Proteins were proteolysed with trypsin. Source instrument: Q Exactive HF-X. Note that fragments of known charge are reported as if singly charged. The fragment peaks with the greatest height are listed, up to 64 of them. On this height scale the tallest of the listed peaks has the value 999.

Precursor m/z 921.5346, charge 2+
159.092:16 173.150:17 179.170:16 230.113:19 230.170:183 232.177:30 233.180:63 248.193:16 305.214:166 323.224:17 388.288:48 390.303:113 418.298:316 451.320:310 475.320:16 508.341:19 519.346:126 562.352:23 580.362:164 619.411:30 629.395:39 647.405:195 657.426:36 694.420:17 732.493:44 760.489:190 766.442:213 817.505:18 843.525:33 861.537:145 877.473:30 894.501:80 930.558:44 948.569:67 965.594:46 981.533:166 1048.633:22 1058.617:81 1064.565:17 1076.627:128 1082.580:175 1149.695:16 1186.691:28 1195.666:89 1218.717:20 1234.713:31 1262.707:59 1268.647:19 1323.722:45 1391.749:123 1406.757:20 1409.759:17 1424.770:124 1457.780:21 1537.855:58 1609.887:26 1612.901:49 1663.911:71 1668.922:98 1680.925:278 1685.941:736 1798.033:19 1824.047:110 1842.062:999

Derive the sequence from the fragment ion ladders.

From precursor m/z 921.5346 and charge 2+, the neutral mass comes to 1841.055 Da.

From a start of water plus a proton (19.018), the y ions read from the C-terminal end:
y1 451.320: +432.302 = K(+304.21)
y2 580.362: +129.042 = E
y3 766.442: +186.080 = W
y4 894.501: +128.059 = Q
y5 981.533: +87.032 = S
y6 1082.580: +101.047 = T
y7 1195.666: +113.086 = L/I
y8 1323.722: +128.056 = Q
y9 1424.770: +101.048 = T
Gap between the last y ion and the whole peptide (MH+): 417.29 = L/I with the terminal +304.21

From a start of one proton (1.007), the b ions read from the N-terminal end:
b1 418.298: +417.291 = L/I with the terminal +304.21
b2 519.346: +101.048 = T
b3 647.405: +128.059 = Q
b4 760.489: +113.084 = L/I
b5 861.537: +101.048 = T
b6 948.569: +87.032 = S
b7 1076.627: +128.058 = Q
b8 1262.707: +186.080 = W
b9 1391.749: +129.042 = E
From: last b ion; to: whole peptide (MH+ - H2O); difference: 432.30 = K(+304.21)

It matches [TMTpro]-LTQLTSQWEK[TMTpro], which is 1841.054 Da by calculation. Note that the steps do not separate L from I.

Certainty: confident, 99%
Ions assigned: 1842.062 is precursor | 418.298 is b1 | 451.320 is y1 | 766.442 is y3 | 647.405 is b3 | 760.489 is b4 | 1082.580 is y6 | 305.214 is cleaved tag | 981.533 is y5 | 580.362 is y2 | 861.537 is b5 | 1076.627 is b7 | 519.346 is b2 | 1424.770 is y9 | 1391.749 is b9 | 390.303 is a1 | 1195.666 is y7 | 1058.617 is b7-H2O | 894.501 is y4 | 948.569 is b6 | 1262.707 is b8 | 1323.722 is y8 | 930.558 is b6-H2O | 732.493 is a4 | 629.395 is b3-H2O | 843.525 is b5-H2O | 1234.713 is a8 | 877.473 is y4-NH3 | 619.411 is a3 | 562.352 is y2-H2O | 1048.633 is a7 | 1406.757 is y9-H2O | 230.113 is int TQ | 1064.565 is y6-H2O | 159.092 is Imm-W